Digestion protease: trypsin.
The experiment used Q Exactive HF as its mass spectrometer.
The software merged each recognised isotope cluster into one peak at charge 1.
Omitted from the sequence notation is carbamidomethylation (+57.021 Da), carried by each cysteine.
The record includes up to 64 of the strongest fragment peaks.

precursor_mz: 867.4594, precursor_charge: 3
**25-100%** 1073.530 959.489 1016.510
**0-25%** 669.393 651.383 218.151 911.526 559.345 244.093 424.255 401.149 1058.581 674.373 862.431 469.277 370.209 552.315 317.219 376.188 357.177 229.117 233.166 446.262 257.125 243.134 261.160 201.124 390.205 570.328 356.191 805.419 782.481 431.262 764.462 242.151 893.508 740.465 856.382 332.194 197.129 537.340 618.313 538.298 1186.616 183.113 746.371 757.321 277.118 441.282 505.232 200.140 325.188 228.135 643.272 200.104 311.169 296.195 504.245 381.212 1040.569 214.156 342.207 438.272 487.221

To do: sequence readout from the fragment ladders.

Taking the precursor at m/z 867.4594 with its charge of 3+, we get a neutral mass of 2599.356 Da.

y ladder, read from the C-terminal end, beginning with water plus a proton (19.018):
y2 218.151: +199.133 = a gap (could be A + K, in either order)
y3 317.219: +99.068 = V
y4 446.262: +129.043 = E
y5 559.345: +113.083 = L/I
y6 674.373: +115.028 = D
y7 805.419: +131.046 = M
y8 862.431: +57.012 = G
y9 959.489: +97.058 = P
y10 1016.510: +57.021 = G
y11 1073.530: +57.020 = G
y12 1186.616: +113.086 = L/I
Delta (MH+ - last y): 1413.75 = a stretch that the mass alone does not identify

b-ion ladder, read starting at the N-terminus, from a single proton (1.007):
b? 242.151: +241.144 = a gap (could be L/I + Q, in either order)
b? 370.209: +128.058 = Q
b? 469.277: +99.068 = V
b? 570.328: +101.051 = T
b? 669.393: +99.065 = V
b? 782.481: +113.088 = L/I
b? 911.526: +129.045 = E
b? 1058.581: +147.055 = F

Joining the ladders at b 1058.581 and y 1186.616: 356.17 = a stretch that the mass alone does not identify

So far the sequence reads <241.144>QVTVLEF<356.17>LGGPGMDLEV<199.133>, with masses in place of the unread parts. L is written for L/I.

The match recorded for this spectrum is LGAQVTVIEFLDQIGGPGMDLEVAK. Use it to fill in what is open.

LGA accounts for the 241.144 gap (calc. 241.143).
LDQ accounts for the 356.17 gap (calc. 356.170).
AK accounts for the 199.133 gap (calc. 199.132).
Calculated mass 2599.357 Da; observed 2599.356 Da.

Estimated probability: 99%
Peak identities: int AQ at 200.104, y2-H2O at 200.140, y2-NH3 at 201.124, a3 at 214.156, y2 at 218.151, int QV at 228.135, int LD at 229.117, int FL-CO at 233.166, b3 at 242.151, int IE at 243.134, int DQ at 244.093, int GAQ at 257.125, int FL at 261.160, int EF at 277.118, y3 at 317.219, int IGGP at 325.188, int GAQV at 356.191, int LDQ at 357.177, b4 at 370.209, int FLD at 376.188, int IEF at 390.205, int PGMD at 401.149, a5 at 441.282, y4 at 446.262, b5 at 469.277, int FLDQ at 504.245, int EFLD at 505.232, b6-H2O at 552.315, y5 at 559.345, b6 at 570.328, int PGMDLE at 643.272, b7-H2O at 651.383, b7 at 669.393, y6 at 674.373, b8-H2O at 764.462, b8 at 782.481, y7 at 805.419, y8 at 862.431, b9-H2O at 893.508, b9 at 911.526, y9 at 959.489, y10 at 1016.510, b10 at 1058.581, y11 at 1073.530, y12 at 1186.616